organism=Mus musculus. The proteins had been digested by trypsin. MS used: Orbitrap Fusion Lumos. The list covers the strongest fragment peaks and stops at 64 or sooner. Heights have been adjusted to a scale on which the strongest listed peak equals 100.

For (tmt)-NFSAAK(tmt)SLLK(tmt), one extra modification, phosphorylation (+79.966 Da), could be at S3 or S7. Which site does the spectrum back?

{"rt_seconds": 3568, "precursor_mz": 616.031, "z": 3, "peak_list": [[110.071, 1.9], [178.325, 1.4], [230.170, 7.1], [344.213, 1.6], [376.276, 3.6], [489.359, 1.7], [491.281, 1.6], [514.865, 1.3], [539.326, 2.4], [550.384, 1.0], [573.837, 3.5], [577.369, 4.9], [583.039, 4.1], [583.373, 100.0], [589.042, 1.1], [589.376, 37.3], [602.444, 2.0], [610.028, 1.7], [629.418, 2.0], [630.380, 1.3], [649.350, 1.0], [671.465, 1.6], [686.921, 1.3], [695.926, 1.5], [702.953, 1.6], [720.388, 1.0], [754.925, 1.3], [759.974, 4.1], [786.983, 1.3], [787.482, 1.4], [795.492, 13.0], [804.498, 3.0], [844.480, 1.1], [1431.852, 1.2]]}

S7 is the modified position, so the peptide reads (tmt)-NFSAAK(tmt)S(ph)LLK(tmt). S7 accounts for b6++ at 539.326, b4 at 649.350 and b5 at 720.388, which S3 cannot do.

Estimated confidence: 99%
Assignments: 376.28 [y1 +K(tmt)]; 489.36 [y2 +L]; 602.44 [y3 +L]; 344.21 [b1 +(tmt)-N]; 491.28 [b2 +F]; 649.35 [b4 +SA]; 720.39 [b5 +A]; 539.33 [b6++ +K(tmt)]; 671.47 [y4-H3PO4]; 514.87 [y5-H3PO4++]; 550.38 [y6-H3PO4++]; 629.42 [y8-H3PO4++]; 702.95 [y9-H3PO4++]; 573.84 [b7-H3PO4++]; 630.38 [b8-H3PO4++]; 686.92 [b9-H3PO4++]; 583.37 [precursor-H3PO4+++]; 610.03 [precursor-H2O+++]; 230.17 [tag ion]